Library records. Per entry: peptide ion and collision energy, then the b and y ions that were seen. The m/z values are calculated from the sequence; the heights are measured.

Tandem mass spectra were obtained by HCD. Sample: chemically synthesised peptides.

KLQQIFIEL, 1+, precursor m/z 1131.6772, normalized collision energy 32
611.388	100 (b5)
758.456	99 (b6)
871.540	96 (b7)
1000.583	58 (b8)
498.303	33 (b4)
370.245	22 (b3)
242.186	8 (b2)

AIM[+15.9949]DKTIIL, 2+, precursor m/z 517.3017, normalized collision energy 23
789.417	100 (b7)
902.502	57 (b8)
849.475	53 (y7)
245.186	39 (y2)
132.102	38 (y1)
451.754	26 (b8 2+)
185.128	19 (b2)
702.440	15 (y6)
395.212	13 (b7 2+)
425.241	9 (y7 2+)
676.333	9 (b6)
332.164	8 (b3)
481.783	6 (y8 2+)
575.286	5 (b5)
447.191	2 (b4)
338.670	1 (b6 2+)
587.413	1 (y5)

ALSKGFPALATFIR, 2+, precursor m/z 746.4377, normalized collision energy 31
888.530	100 (y8)
1092.620	58 (y10)
654.377	20 (y12 2+)
604.345	19 (b6)
610.861	18 (y11 2+)
1035.599	15 (y9)
185.128	10 (b2)
457.277	9 (b5)
1307.747	8 (y12)
607.356	7 (y5)
175.119	5 (y1)
791.477	5 (y7)
272.160	4 (b3)
400.255	4 (b4)
720.440	4 (y6)
1220.715	4 (y11)
536.319	3 (y4)
710.919	3 (y13 2+)
435.271	2 (y3)
444.769	2 (y8 2+)
701.398	2 (b7)
518.303	1 (y9 2+)

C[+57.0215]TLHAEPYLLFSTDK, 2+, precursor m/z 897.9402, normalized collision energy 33
712.308	100 (b6)
1083.572	96 (y9)
450.219	73 (y4)
597.288	68 (y5)
1283.652	65 (y11)
512.229	60 (b4)
583.266	55 (b5)
1085.508	55 (b9)
262.140	50 (y2)
710.859	49 (y12 2+)
1212.615	46 (y10)
147.113	41 (y1)
710.372	40 (y6)
1198.593	34 (b10)
262.086	33 (b2)
363.187	30 (y3)
972.424	28 (b8)
823.456	20 (y7)
1420.711	20 (y12)
543.258	18 (b9 2+)
375.170	15 (b3)
767.401	12 (y13 2+)
1345.661	11 (b11)
986.519	4 (y8)
599.800	3 (b10 2+)
673.334	3 (b11 2+)
1533.795	3 (y13)

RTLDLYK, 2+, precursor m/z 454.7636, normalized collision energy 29
486.267	100 (b4)
599.351	73 (b5)
147.113	52 (y1)
762.414	44 (b6)
310.176	22 (y2)
423.260	17 (y3)
371.240	2 (b3)
752.419	2 (y6)

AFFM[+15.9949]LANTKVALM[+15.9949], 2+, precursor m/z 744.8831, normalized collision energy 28
166.053	100 (y1)
863.466	71 (y8)
279.137	58 (y2)
792.428	44 (y7)
976.550	43 (y9)
513.217	37 (b4)
366.181	36 (b3)
635.830	30 (y11 2+)
219.113	23 (b2)
626.301	23 (b5)
1210.629	22 (b11)
562.296	21 (y10 2+)
678.385	21 (y6)
1123.585	21 (y10)
577.338	20 (y5)
350.174	19 (y3)
697.338	16 (b6)
1139.592	16 (b10)
1323.713	14 (b12)
912.428	11 (b8)
449.243	8 (y4)
570.299	6 (b10 2+)
1270.653	6 (y11)
520.765	5 (b9 2+)
605.818	4 (b11 2+)
811.381	4 (b7)
1040.523	4 (b9)
662.360	3 (b12 2+)
709.365	3 (y12 2+)

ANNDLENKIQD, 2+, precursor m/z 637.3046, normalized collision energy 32
186.087	100 (b2)
262.103	88 (y2)
1012.506	72 (b9)
746.368	66 (y6)
617.325	65 (y5)
415.157	57 (b4)
859.452	42 (y7)
503.282	39 (y4)
134.045	30 (y1)
899.422	28 (b8)
974.479	25 (y8)
657.284	23 (b6)
528.241	22 (b5)
300.130	20 (b3)
1088.522	20 (y9)
771.327	17 (b7)
375.187	16 (y3)

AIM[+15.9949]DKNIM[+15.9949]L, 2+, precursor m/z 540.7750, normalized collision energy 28
896.422	100 (y7)
185.128	39 (b2)
802.413	38 (b7)
279.137	36 (y2)
749.386	36 (y6)
475.228	24 (b8 2+)
448.714	18 (y7 2+)
332.164	17 (b3)
689.329	15 (b6)
949.448	13 (b8)
132.102	12 (y1)
505.256	11 (y8 2+)
634.359	7 (y5)
401.710	5 (b7 2+)
447.191	4 (b4)
392.221	3 (y3)